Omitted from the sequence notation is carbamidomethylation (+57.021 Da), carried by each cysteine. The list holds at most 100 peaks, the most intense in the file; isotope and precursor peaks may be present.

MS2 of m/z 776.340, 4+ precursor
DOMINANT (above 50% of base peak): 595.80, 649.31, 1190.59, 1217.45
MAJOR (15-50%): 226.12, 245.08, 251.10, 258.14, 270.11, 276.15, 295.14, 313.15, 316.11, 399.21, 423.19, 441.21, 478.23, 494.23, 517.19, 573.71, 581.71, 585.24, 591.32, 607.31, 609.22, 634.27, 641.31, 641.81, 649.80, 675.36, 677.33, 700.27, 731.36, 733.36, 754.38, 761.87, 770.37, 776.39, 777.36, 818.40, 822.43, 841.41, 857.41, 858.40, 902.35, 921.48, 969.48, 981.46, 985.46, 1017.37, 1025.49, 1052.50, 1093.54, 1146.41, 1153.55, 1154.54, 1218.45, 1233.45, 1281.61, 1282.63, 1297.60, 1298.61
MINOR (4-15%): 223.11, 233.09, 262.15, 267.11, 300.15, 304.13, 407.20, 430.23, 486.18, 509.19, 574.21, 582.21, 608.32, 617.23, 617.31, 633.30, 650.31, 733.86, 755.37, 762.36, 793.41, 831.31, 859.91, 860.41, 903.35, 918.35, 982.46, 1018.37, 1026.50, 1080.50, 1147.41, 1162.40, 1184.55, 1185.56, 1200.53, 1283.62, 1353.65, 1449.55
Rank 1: NSM(+15.99)HVDMADEAYSIGPAPSQQSYLAM(+15.99)EK 98%
PTMs: oxidation on M3 and oxidation on M26; Share of listed intensity explained: 43%; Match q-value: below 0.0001; Protein match: Methylcrotonoyl-CoA carboxylase subunit alpha, mitochondrial (Mccc1, Q99MR8); Location: 81-108; Species: Mus musculus; Neutral mass: 3101.331 Da
Matched peaks: 1217.45 is b_11 | 649.31 is y_11^2 | 857.41 is y_7 | 649.80 is y_11^2 isotope | 494.23 is y_4 | 316.11 is int. ADE | 313.15 is int. PSQ | 1297.60 is y_11 | 573.71 is b_10^2 | 1218.45 is b_11 isotope | 1017.37 is b_9 | 585.24 is b_5 | 226.12 is int. GPA | 733.36 is y_13^2 | 1146.41 is b_10 | 441.21 is int. PSQQ | 818.40 is y_15^2 | 295.14 is int. PSQ-H2O | 902.35 is b_8 | 858.40 is y_7 isotope | 609.22 is b_11^2 | 423.19 is y_3 | 700.27 is b_6 | 607.31 is y_5 | 770.37 is y_6 | 1298.61 is y_11 isotope | 258.14 is y_2-H2O | 276.15 is y_2 | 761.87 is y_14^2 | 985.46 is y_8 | 1449.55 is b_13-H2O | 1018.37 is b_9 isotope | 793.41 is y_7-CH4SO | 430.23 is y_4-CH4SO | 831.31 is b_7 | 1200.53 is y_10 | 509.19 is b_9^2 | 1147.41 is b_10 isotope | 574.21 is b_10^2 isotope | 733.86 is y_13^2 isotope | 903.35 is b_8 isotope | 486.18 is b_4 | 608.32 is y_5 isotope | 762.36 is y_14^2 isotope | 650.31 is y_11^2 2nd isotope

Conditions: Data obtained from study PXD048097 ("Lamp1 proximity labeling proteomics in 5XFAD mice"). Species of origin: Mus musculus. Protein digestion was performed with trypsin. The peptide ions were fragmented by HCD; the mass spectrometer was Q Exactive.